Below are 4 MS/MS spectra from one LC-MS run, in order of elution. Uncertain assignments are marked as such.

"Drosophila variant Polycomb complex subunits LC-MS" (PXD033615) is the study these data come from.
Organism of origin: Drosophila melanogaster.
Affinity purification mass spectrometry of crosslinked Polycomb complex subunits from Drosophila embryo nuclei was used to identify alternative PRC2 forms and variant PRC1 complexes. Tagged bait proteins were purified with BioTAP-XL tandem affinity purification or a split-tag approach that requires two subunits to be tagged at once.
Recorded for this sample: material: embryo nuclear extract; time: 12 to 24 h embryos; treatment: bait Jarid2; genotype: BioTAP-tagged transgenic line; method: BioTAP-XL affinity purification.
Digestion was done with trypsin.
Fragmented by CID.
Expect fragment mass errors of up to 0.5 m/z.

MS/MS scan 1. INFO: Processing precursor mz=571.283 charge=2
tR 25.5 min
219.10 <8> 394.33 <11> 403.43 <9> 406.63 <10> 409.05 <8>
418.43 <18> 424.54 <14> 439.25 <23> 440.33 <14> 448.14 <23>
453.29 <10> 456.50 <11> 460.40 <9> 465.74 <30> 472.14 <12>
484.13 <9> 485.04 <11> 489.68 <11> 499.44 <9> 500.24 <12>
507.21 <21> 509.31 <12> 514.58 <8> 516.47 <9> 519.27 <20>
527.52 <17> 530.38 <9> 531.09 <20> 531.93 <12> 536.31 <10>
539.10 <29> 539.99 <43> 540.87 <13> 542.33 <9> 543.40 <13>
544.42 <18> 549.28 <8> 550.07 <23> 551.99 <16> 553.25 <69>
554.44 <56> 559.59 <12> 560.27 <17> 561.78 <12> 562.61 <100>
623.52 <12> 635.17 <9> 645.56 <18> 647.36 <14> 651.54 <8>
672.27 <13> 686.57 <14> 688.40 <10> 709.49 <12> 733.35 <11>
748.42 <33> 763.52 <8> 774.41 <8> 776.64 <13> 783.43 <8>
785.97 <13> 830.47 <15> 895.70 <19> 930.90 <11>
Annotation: none made
ID: no peptide assigned

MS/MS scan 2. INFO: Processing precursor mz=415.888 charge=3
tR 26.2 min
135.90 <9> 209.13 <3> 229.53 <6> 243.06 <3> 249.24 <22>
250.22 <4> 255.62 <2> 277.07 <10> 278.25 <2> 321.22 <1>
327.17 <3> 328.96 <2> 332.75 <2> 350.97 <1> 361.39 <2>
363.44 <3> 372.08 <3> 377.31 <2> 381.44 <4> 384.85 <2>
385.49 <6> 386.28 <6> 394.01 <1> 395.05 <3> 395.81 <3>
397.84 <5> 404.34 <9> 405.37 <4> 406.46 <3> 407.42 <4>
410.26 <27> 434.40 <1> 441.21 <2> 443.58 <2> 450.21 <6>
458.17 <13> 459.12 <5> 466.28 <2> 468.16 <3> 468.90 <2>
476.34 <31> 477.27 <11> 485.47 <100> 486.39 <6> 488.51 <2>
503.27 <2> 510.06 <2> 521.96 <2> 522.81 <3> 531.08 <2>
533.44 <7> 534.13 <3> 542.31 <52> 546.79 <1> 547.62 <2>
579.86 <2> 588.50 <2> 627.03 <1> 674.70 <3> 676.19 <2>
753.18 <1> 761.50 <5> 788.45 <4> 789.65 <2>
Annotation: 458.17 -> y4 | 761.50 -> y7 +SSE | 381.44 -> y7++ | 277.07 -> b2 +YL | 788.45 -> b7 | 476.34 -> y9-H2O++ | 249.24 -> a2 | 485.47 -> y9++ or b4 | 410.26 -> p-H2O+++ | 459.12 -> y4 isotope
ID: YLAHSSEPITK (confidence 0.45)

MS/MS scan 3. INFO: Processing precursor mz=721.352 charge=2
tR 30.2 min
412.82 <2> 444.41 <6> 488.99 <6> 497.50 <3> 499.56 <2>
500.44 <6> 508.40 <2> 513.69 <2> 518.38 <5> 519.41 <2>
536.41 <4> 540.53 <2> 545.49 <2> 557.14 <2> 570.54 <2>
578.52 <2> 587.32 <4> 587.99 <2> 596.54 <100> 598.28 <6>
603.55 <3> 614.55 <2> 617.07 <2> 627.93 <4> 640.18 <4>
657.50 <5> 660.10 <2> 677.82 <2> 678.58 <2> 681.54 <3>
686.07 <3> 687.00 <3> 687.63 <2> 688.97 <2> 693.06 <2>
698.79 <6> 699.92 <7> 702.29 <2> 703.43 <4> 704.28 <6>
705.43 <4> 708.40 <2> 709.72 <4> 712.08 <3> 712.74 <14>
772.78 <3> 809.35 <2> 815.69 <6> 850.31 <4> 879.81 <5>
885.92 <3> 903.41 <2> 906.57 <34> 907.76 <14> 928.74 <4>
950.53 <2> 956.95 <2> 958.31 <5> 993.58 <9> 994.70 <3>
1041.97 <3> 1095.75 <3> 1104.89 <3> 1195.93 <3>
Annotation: 444.41 -> y4 | 545.49 -> y5 +T | 708.40 -> y6 +Y | 906.57 -> y8 +PT | 993.58 -> y9 +S | 596.54 -> y11++ +PT | 536.41 -> b5 | 1095.75 -> b10 | 518.38 -> b5-H2O | 508.40 -> a5 | 712.74 -> p-H2O++ | 519.41 -> b5-H2O isotope | 907.76 -> y8 isotope | 994.70 -> y9 isotope
ID: YSPTSPTYTPTAR (confidence 0.95)
Modifications: none | Backbone bonds with an ion: 7 of 12

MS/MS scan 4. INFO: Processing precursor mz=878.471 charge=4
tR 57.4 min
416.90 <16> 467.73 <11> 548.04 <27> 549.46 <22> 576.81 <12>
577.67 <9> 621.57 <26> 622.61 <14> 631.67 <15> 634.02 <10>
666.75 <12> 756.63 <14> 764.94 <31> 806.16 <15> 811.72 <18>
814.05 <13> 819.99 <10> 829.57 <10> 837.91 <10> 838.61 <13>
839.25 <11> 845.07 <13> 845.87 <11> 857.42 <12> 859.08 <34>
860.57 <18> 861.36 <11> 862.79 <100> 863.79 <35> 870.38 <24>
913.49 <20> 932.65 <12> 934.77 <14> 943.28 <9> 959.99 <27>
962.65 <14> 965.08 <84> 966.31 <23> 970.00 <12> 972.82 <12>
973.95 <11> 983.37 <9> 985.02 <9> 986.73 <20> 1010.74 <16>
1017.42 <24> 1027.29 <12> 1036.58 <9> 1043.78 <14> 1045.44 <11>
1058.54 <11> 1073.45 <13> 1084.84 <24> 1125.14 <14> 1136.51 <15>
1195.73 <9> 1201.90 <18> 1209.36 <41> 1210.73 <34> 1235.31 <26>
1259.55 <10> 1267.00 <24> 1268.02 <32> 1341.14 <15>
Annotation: none made
ID: none found